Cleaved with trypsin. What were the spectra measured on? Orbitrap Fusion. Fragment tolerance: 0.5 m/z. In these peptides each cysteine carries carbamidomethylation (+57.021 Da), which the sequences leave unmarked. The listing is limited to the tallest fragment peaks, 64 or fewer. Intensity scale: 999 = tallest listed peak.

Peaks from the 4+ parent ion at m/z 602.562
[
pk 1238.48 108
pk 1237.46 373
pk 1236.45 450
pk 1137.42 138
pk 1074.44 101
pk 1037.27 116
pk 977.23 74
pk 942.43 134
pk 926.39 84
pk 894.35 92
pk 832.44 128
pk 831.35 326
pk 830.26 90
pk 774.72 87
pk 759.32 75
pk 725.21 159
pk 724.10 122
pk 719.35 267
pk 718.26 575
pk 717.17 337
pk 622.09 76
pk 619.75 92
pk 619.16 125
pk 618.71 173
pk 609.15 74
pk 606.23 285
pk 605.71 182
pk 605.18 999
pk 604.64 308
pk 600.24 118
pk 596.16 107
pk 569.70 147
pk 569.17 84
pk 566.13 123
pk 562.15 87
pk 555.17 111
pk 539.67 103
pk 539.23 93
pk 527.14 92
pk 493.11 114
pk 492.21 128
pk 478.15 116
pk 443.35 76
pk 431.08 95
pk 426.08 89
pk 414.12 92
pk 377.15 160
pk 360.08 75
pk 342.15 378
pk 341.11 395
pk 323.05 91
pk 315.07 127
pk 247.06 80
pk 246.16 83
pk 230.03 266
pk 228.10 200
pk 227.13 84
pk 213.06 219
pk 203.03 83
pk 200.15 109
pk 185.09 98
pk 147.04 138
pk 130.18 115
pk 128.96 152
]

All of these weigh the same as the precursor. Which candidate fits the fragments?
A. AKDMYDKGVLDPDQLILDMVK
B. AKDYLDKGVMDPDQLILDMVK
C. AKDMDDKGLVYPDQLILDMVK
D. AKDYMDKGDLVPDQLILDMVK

D. The number of matched b and y ions is 19 for A, 18 for B, 17 for C and 23 for D.

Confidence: firm
Assigned peaks: 147.04 is y1, 246.16 is y2, 377.15 is y3, 492.21 is y4, 605.18 is y5, 718.26 is y6, 831.35 is y7, 1074.44 is y9, 562.15 is y15+++, 200.15 is b2, 315.07 is b3, 478.15 is b4, 609.15 is b5, 724.10 is b6, 1137.42 is b10, 569.70 is b10++, 1236.45 is b11, 618.71 is b11++, 725.21 is b13++, 128.96 is y1-H2O, 228.10 is y2-H2O, 942.43 is y8-NH3, 719.35 is y6 M+1, 832.44 is y7 M+1, 1237.46 is b11 M+1